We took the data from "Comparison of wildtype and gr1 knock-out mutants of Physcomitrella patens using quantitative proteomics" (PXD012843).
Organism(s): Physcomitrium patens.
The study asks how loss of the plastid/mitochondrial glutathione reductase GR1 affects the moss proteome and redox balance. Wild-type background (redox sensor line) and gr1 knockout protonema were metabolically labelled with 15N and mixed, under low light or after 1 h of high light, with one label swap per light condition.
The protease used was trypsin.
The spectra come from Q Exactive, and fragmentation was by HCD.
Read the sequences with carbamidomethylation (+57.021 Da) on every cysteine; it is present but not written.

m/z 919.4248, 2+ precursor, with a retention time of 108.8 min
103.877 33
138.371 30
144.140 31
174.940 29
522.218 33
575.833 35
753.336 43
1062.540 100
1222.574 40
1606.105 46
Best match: GSGTANQCPIVAEGSDKF - 60% / anything else - 40%
Precursor neutral mass: 1836.835 Da
Peak identities: y7 = 753.336, y10 = 1062.540, y11 = 1222.574